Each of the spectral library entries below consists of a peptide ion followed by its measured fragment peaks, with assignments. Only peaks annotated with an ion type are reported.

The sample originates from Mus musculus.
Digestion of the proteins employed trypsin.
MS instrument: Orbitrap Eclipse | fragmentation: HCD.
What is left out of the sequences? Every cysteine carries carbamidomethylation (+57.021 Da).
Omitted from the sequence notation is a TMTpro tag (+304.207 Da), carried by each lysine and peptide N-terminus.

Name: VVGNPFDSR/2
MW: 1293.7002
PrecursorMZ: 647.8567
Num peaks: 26
158.092 44 y1-17
175.119 102 y1
244.141 28 y2-18
245.125 52 y2-17
262.151 999 y2
271.140 16 int(VGN)
305.215 65 tag ion
360.155 117 y3-17
376.288 105 a1
377.178 27 y3
404.283 201 b1
447.188 20 int(PFDS)
503.351 92 b2
560.373 67 b3
604.273 84 y5-17
621.299 104 y5
638.852 19 prec-18(2+)
674.416 246 b4
718.316 45 y6-17
735.341 17 y6
775.338 14 y7-17
792.363 70 y7
873.425 24 y8-18
891.432 119 y8
918.536 19 b6
1033.563 109 b7
ID confidence: 99%

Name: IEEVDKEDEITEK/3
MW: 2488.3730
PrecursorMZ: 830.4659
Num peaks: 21
305.214 949 tag ion
390.303 431 a1
418.298 546 b1
451.320 999 y1
547.340 323 b2
562.353 82 y2-18
580.362 229 y2
648.387 126 a3
676.383 442 b3
681.409 475 y3
775.453 235 b4
783.929 145 b8(2+)
784.430 176 b8(2+) isotope
794.494 172 y4
800.458 151 y8(2+)
848.451 117 b9(2+)
890.479 398 b5
907.502 83 y10(2+)
923.535 226 y5
1011.034 83 b12-18(2+)
1038.553 97 y6
ID confidence: 99%